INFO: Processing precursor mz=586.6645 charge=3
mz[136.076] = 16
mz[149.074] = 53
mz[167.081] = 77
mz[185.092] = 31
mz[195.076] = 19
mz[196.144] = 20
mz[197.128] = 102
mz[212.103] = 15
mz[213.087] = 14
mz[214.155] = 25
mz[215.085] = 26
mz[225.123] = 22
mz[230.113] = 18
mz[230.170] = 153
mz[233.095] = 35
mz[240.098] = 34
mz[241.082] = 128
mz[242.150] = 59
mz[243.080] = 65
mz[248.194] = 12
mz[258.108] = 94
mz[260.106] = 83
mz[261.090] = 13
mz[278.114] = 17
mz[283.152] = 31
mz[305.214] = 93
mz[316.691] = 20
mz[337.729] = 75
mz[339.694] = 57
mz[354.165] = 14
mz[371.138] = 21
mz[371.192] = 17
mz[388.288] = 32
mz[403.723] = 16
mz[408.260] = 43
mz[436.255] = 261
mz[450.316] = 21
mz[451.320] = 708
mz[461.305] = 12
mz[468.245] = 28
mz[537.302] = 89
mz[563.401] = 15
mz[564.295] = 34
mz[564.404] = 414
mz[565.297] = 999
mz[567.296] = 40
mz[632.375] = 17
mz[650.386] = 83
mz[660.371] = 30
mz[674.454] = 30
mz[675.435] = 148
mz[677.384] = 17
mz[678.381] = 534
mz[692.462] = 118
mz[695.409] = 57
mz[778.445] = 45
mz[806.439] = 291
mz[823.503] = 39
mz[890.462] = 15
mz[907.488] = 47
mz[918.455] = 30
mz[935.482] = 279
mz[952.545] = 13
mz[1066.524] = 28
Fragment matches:
int LQ-CO 214.155
int QE-CO 230.113
int EM-CO 233.095
int QE-H2O 240.098
int LQ 242.150
int EM-H2O 243.080
int QE 258.108
int MQ 260.106
int EM 261.090
whole tag 305.214
int ELQ 371.192
a1 408.260
b1 436.255
y1 451.320
a2 537.302
y2 564.404
b2 565.297
a3 650.386
b3-H2O 660.371
y3-H2O 674.454
y3-NH3 675.435
b3 678.381
y3 692.462
a4 778.445
b4 806.439
y4 823.503
a5 907.488
b5-NH3 918.455
b5 935.482
y5 952.545
b6 1066.524
Possible sequences:
1. [TMTpro]-MELQEMQLK[TMTpro] (uncertain)
2. [TMTpro]-MEIQEMQLK[TMTpro] (uncertain)
Mass alone cannot separate the I and L versions.
Observed mass: 1756.972 Da

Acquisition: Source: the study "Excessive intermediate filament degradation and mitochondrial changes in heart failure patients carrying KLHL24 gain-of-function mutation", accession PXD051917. The sample was taken from Homo sapiens. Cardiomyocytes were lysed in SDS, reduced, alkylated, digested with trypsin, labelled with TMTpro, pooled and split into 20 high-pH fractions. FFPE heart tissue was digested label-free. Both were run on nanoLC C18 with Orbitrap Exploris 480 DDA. The proteins underwent trypsin digestion. Acquisition details: instrument Orbitrap Exploris 480, fragmentation HCD.